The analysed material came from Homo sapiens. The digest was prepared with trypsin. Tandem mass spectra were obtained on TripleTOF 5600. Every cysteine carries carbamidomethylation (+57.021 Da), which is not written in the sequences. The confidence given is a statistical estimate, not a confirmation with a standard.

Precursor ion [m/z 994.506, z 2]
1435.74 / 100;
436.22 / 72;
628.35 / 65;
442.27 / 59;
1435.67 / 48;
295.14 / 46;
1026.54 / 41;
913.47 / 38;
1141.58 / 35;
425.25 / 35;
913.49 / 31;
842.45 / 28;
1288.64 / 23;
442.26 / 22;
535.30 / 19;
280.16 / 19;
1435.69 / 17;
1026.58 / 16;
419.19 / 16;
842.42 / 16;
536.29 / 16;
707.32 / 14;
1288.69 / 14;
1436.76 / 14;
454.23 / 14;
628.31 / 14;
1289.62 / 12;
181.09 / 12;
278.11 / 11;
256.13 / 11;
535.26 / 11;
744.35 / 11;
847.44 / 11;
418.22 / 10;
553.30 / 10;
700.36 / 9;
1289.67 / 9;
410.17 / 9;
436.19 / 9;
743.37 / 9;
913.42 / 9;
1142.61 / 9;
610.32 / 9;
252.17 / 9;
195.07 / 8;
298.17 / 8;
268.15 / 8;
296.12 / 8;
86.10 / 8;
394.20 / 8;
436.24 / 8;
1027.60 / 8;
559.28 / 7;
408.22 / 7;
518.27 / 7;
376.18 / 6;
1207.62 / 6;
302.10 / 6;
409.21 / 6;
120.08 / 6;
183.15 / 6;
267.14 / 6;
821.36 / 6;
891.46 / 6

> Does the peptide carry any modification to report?
Yes. Mods: acetylation on the N-terminus.

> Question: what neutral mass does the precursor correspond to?
1986.997 Da, calculated as (m/z − 1.00728) × 2.

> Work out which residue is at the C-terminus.
R, that is, arginine.

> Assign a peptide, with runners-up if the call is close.
(+42.01)-VNPTVFFDIAVDGEPLGR
How sure: 0.99
Competing matches: none

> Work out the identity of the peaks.
* 86.10 = immonium L/I
* 120.08 = immonium F
* 256.13 = b2
* 410.17 = internal FFD
* 425.25 = y4-NH3
* 436.22 = b4-H2O
* 442.27 = y4
* 454.23 = b4
* 553.30 = b5
* 610.32 = y6-H2O
* 628.35 = y6
* 700.36 = b6
* 743.37 = y7
* 842.42 = y8
* 847.44 = b7
* 913.47 = y9
* 1141.58 = y11
* 1288.64 = y12
* 1435.74 = y13

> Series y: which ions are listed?
y4, y6, y7, y8, y9, y11, y12 and y13.